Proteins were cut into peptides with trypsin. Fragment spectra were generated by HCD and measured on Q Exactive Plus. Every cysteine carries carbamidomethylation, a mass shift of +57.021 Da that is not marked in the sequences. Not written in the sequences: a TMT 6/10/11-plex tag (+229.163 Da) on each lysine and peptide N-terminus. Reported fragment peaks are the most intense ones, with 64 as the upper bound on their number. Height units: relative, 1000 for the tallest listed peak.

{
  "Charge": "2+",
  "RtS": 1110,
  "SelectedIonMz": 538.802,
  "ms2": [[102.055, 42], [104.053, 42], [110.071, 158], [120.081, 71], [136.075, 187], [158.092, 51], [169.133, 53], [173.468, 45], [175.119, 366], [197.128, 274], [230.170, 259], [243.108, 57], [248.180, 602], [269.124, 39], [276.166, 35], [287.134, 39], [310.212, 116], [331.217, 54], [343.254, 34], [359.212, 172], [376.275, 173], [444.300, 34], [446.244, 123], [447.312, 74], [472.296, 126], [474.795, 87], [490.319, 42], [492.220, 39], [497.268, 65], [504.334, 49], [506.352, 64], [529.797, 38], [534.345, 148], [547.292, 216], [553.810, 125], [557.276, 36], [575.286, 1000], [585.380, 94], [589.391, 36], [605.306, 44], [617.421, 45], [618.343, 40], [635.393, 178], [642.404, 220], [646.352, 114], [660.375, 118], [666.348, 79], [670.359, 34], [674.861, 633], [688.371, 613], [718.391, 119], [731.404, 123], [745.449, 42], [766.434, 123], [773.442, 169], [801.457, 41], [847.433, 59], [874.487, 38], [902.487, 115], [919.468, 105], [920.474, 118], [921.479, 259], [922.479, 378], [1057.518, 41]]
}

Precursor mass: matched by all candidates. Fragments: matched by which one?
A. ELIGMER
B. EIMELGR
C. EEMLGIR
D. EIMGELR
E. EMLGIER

Select A (ELIGMER). Matches (b and y ions) = 10 for A, 6 for B, 4 for C, 6 for D and 5 for E.

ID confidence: 99%
Peak assignments: 175.119 (y1), 230.170 (intact tag), 642.404 (b4), 359.212 (b1), 773.442 (b5), 472.296 (b2), 718.391 (y6), 902.487 (b6), 585.380 (b3), 331.217 (a1), 158.092 (y1-NH3), 605.306 (y5), 102.055 (imm. E), 104.053 (imm. M), 745.449 (a5), 492.220 (y4), 287.134 (y2-NH3), 529.797 (parent-H2O 2+), 874.487 (a6), 444.300 (a2)